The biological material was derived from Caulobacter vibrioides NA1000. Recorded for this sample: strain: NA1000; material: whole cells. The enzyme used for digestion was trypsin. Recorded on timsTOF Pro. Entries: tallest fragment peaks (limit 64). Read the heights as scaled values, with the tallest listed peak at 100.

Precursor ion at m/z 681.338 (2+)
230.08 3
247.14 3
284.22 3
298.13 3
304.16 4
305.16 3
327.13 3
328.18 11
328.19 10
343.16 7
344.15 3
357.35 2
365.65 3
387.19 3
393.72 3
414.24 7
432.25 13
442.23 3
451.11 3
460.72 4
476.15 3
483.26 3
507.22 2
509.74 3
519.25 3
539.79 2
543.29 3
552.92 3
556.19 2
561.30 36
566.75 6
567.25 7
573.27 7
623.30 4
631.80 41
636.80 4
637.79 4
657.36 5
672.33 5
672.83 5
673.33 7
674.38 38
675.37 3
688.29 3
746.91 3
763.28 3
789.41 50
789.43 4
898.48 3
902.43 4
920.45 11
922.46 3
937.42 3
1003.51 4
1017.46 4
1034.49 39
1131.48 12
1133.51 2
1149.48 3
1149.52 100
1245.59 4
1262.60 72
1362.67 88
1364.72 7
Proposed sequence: VLDNMDIEKER [99%]
Matched intensity: 71%
Cleavages seen: 9 of 10
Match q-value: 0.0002
Source protein: Elongation factor 4 (lepA, B8H2Z7)
Residues: 45-55
Organism: Caulobacter vibrioides
Precursor neutral mass: 1360.661 Da
Order not shown by the fragments: E10-R11
Marked peaks: 230.08 int(DN) | 304.16 y2 | 328.18 b3 | 343.16 int(LDN) | 387.19 int(EKE) | 414.24 a4 | 432.25 y3 | 442.23 b4 | 460.72 y7²⁺ | 476.15 int(DNMD) | 543.29 y4-H2O | 561.30 y4 | 566.75 y9-NH3²⁺ | 567.25 y9-NH3²⁺ isotope | 573.27 b5 | 623.30 y10-NH3²⁺ | 631.80 y10²⁺ | 657.36 y5-NH3 | 672.33 p-H2O²⁺ | 672.83 p-NH3²⁺ | 673.33 p-NH3²⁺ isotope | 674.38 y5 | 688.29 b6 | 789.41 y6 | 902.43 y7-H2O | 920.45 y7 | 1017.46 y8-NH3 | 1034.49 y8 | 1149.52 y9 | 1245.59 y10-NH3 | 1262.60 y10